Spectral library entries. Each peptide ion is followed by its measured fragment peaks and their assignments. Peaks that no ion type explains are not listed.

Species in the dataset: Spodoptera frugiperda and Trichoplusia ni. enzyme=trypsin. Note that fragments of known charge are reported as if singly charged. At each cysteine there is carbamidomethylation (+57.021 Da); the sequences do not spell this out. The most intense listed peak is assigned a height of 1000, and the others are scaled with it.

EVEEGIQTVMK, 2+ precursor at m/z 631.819
201.123 (1000) (a2)
211.107 (288) (b2-H2O)
278.153 (273) (y2)
776.431 (260) (y7)
478.269 (210) (y4)
241.081 (203) (int. EE-H2O)
147.113 (199) (y1)
229.118 (195) (b2)
606.327 (191) (y5)
259.092 (152) (int. EE)
1034.516 (147) (y9)
905.473 (134) (y8)
589.301 (134) (y5-NH3)
316.113 (128) (int. EEG)
377.221 (120) (y3)
129.102 (114) (y1-H2O)
298.103 (107) (int. EEG-H2O)
130.086 (96) (y1-NH3)
340.149 (95) (b3-H2O)
143.118 (94) (int. GI-CO)
212.102 (87) (int. QT-H2O)
230.113 (63) (int. QT)
719.411 (57) (y6)
1016.502 (57) (y9-H2O)
299.171 (55) (int. GIQ)
588.317 (54) (y5-H2O)
231.097 (52) (int. EE-CO)
311.171 (51) (int. QTV-H2O)
887.462 (50) (y8-H2O)
400.218 (49) (int. GIQT)
526.212 (42) (b5-H2O)
329.181 (40) (int. QTV)
260.142 (38) (y2-H2O)
187.071 (33) (int. EG)
358.159 (33) (b3)
171.113 (33) (int. GI)
242.149 (28) (int. IQ)
469.191 (20) (b4-H2O)
Conf.: 99%